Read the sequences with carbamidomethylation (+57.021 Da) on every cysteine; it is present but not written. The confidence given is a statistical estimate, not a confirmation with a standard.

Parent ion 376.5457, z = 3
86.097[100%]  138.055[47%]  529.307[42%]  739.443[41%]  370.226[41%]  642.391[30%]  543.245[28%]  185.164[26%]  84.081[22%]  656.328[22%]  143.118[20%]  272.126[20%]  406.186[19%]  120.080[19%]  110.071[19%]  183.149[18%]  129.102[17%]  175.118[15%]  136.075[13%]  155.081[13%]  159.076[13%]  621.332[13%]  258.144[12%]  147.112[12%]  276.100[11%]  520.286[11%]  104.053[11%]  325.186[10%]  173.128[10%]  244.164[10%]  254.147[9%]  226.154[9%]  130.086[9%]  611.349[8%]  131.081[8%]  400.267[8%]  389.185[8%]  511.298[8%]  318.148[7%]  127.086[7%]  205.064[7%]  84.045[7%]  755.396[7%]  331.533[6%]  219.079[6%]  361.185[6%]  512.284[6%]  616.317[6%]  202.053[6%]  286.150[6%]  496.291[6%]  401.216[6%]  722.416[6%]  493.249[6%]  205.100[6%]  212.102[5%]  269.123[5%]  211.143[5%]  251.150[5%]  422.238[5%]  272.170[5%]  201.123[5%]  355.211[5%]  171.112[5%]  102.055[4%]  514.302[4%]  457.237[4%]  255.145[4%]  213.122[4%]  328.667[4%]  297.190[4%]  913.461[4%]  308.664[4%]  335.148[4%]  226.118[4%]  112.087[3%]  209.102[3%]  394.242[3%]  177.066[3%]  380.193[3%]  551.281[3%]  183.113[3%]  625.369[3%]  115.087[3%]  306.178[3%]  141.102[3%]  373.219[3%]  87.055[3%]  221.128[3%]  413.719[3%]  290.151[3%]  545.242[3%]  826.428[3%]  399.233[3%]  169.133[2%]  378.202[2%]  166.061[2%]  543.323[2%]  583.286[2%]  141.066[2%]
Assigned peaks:
y1 +K 147.112
y2 +P 244.164
y3 +R 400.267
y4 +E 529.307
y5 +L 642.391
y6 +P 739.443
y6^2 370.226
b2 +AM[Oxidation] 219.079
b3 +G 276.100
b4 +L 389.185
y1-H2O 129.102
y1-NH3 130.086
y2-H2O 226.154
y4-H2O 511.298
y4-NH3 512.284
y5-NH3 625.369
y6-NH3 722.416
y9-NH3^2 520.286
b2-CH4SO 155.081
b3-CH4SO 212.102
b4-CH4SO 325.186
b5-CH4SO 422.238
parent-CH4SO^3 355.211
int(M[Oxidation]GL) 318.148
int(LER) 399.233
immonium E-H2O 84.045
immonium K-NH3 84.081
immonium L/I 86.097
immonium E 102.055
immonium M 104.053
immonium R-NH3 112.087
Proposed peptides:
- AM[Oxidation]GLPLERPK (confidence 99%)
Modified residues: oxidation on M2 | Monoisotopic mass: 1126.6169 Da | Precursor error: -1.4 ppm | From protein: Citrate synthase (MEDL_8294, A0A8S3QET5) | Protein positions: 445-454 | Species: Mytilus edulis | Residues whose order the peaks leave open: A1-M2

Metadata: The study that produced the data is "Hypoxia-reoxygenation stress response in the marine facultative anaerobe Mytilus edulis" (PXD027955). Source species: Mytilus edulis. Recorded for this sample: material: digestive gland mitochondria; extract: phosphoprotein enrichment; treatment: normoxic control. Enzyme used for proteolysis: trypsin. What were the spectra measured on? Q Exactive.